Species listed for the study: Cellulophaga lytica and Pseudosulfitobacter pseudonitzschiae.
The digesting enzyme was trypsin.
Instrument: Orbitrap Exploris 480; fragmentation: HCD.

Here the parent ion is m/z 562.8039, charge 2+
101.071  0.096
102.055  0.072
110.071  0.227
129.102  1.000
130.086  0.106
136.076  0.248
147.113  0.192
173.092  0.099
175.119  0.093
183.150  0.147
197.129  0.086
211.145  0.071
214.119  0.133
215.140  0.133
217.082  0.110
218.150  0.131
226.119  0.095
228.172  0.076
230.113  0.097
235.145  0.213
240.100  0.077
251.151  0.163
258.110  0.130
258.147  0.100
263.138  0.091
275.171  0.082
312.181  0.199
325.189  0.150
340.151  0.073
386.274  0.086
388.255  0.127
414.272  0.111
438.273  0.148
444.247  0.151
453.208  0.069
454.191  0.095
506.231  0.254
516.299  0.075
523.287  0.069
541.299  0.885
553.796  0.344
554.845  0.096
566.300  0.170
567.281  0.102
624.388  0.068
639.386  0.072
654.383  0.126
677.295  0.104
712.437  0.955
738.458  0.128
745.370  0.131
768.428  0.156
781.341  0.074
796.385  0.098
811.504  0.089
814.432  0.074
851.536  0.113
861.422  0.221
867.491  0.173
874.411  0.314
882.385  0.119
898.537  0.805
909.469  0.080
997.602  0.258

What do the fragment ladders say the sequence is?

Given a precursor m/z of 562.8039 and a charge of 2+, the neutral mass equals 1123.593 Da.

y ladder, read from the C-terminal end, beginning with water plus a proton (19.018):
y1 147.113: +128.095 = K
y2 218.150: +71.037 = A
y4 444.247: +226.097 = a gap that may be E + P (this step gives no order)
y5 541.299: +97.052 = P
y6 654.383: +113.084 = L/I
y7 768.428: +114.045 = N
y8 867.491: +99.063 = V
Mass difference, last y ion to MH+: 257.11 = a gap that may be A + W, or E + Q (this step gives no order)

Result: [gap 257.11]VNLP[gap 226.097]AK, incomplete where a mass is shown. Mass does not tell L from I, so L stands for either.

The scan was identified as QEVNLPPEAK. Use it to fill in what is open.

QE accounts for the 257.11 gap (calc. 257.101).
PE accounts for the 226.097 gap (calc. 226.095).
The peptide's calculated mass is 1123.587 Da.

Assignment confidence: almost certain, 99%
Peak annotations: 129.102 is y1-H2O, 541.299 is y5, 553.796 is parent-H2O++, 147.113 is y1, 867.491 is y8, 566.300 is b5-H2O, 768.428 is y7, 444.247 is y4, 325.189 is internal-NLP, 218.150 is y2, 258.110 is b2, 654.383 is y6, 130.086 is y1-NH3, 567.281 is b5-NH3, 230.113 is a2, 101.071 is a1, 454.191 is b4-NH3, 240.100 is b2-H2O, 340.151 is b3-NH3, 102.055 is imm E, 523.287 is y5-H2O, 453.208 is b4-H2O
Apparently also in the isolation window: KVSVPQVIQK (2+), giving 228.172 is b2, 275.171 is y2, 388.255 is y3, 414.272 is b4, 639.386 is b6, 712.437 is y6, 811.504 is y7, 851.536 is b8, 898.537 is y8, 997.602 is y9